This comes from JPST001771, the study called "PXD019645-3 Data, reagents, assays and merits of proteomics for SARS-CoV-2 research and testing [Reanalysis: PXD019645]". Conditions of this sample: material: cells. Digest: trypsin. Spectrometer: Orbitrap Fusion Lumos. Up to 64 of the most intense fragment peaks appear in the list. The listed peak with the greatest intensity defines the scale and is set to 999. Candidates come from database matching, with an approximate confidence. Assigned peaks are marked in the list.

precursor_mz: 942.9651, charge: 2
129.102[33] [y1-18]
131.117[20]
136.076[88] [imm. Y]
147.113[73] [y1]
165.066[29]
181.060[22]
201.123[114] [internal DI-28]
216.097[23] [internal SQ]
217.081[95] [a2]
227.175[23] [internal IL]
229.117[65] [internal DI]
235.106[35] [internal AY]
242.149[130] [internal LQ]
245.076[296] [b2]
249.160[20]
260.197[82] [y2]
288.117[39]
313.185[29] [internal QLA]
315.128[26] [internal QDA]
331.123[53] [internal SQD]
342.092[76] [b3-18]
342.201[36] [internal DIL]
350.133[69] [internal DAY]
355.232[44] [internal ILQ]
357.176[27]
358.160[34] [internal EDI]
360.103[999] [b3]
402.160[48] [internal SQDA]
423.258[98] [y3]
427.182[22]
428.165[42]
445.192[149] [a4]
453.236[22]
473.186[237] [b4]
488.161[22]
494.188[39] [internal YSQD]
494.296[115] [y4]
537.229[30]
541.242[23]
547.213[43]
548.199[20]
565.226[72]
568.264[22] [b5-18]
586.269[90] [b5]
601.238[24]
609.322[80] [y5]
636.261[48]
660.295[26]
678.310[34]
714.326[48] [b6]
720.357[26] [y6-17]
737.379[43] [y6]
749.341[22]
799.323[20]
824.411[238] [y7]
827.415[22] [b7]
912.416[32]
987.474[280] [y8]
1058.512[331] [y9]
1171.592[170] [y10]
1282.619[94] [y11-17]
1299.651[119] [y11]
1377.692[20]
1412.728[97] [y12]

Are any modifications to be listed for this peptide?
Nope.

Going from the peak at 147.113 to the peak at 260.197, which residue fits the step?
The spacing of 113.084 matches leucine or isoleucine (L/I), whose residue mass is 113.084.

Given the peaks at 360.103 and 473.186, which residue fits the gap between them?
Here the gap is 113.083, a match for leucine or isoleucine (L/I) with its residue mass of 113.084.

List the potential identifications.
#1 DEDILQLAYSQDAYLK, probability 99%

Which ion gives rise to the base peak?
The ion b3 accounts for m/z 360.103: the first 3 residues (DED), charge 1+.

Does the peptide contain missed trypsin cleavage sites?
It has none.